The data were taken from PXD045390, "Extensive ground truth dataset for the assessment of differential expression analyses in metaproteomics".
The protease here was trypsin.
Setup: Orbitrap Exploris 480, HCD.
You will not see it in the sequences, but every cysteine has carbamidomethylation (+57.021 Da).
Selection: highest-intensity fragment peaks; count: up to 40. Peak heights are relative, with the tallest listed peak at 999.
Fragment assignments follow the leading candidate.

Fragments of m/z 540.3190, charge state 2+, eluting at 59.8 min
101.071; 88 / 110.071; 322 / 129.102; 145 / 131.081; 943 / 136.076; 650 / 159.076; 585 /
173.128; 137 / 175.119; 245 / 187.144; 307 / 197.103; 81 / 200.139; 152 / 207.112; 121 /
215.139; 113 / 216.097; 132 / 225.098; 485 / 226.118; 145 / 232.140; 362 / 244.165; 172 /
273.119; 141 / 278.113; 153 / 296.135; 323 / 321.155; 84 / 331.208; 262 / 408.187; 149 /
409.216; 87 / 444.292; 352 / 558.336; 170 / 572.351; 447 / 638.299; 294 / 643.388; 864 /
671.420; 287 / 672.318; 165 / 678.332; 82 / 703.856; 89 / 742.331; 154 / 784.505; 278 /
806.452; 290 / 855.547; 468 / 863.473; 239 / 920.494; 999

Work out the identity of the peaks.
mz,ion
110.071,immonium H
175.119,y1
197.103,a2
225.098,b2
232.140,y2
296.135,b3
409.216,b4
558.336,y6
671.420,y7
784.505,y8
855.547,y9

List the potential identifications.
SHAILAAALGR
P(correct): 99%
Not ruled out: none close
Further peaks fit a co-eluting peptide: SAGGYAQLVGR/2 at m/z 539.79, with b2 159.076, b3 216.097, b4 273.119, y3 331.208, y4 444.292, y5 572.351, y6 643.388, y7 806.452, y8 863.473, y9 920.494